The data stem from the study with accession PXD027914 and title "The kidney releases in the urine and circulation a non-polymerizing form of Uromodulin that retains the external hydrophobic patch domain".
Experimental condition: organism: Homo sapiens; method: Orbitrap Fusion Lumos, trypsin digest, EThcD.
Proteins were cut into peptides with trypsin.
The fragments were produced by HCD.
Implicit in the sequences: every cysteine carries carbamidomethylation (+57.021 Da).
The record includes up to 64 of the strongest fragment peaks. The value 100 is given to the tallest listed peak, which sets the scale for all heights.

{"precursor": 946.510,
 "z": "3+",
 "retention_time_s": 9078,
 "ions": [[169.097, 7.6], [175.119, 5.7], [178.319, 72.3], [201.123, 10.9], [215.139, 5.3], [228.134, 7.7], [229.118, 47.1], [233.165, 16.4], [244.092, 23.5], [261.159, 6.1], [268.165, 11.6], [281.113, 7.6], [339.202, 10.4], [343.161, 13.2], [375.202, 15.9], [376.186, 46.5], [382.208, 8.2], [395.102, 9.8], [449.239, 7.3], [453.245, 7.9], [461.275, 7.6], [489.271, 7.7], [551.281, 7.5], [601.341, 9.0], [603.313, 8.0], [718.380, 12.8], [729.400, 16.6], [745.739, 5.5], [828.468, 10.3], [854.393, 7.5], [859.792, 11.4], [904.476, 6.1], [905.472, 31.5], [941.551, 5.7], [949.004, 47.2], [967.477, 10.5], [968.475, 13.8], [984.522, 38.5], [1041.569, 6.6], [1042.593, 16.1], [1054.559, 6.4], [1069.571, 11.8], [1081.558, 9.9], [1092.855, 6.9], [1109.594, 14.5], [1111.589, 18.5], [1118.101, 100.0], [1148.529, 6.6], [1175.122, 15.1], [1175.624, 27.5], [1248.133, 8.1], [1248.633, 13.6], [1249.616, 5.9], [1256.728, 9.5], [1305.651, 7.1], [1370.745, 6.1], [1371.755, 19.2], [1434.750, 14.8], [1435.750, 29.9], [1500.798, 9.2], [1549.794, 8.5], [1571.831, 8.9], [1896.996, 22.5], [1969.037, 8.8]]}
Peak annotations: 169.097 internal AP, 201.123 a2, 215.139 internal TL, 228.134 internal IN, 229.118 b2, 233.165 internal FI-28, 261.159 internal FI, 268.165 internal PGI, 339.202 internal PGIA, 375.202 internal FIN, 376.186 b3, 382.208 internal INPG, 461.275 a4, 489.271 b4, 551.281 internal PGIAPD, 601.341 y5, 603.313 b5, 729.400 y6, 828.468 y7, 941.551 y8, 949.004 y17(2+), 984.522 y18(2+), 1042.593 y9, 1069.571 y20(2+), 1109.594 y21-17(2+), 1118.101 y21(2+), 1175.122 y22(2+), 1175.624 y22(2+) iso1, 1256.728 y11, 1371.755 y12, 1500.798 y13, 1571.831 y14
Top candidate: VEFINPGIAPDLAEDTLTLVQSPNRK
Assignment confidence: 99%
Monoisotopic mass: 2836.4971 Da | Share of listed intensity explained: 58% | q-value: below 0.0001 | Precursor neutral mass: 2836.508 Da | Residues whose order the peaks leave open: V1-E2, G7-I8, P10-L12, T16-L17, S22-K26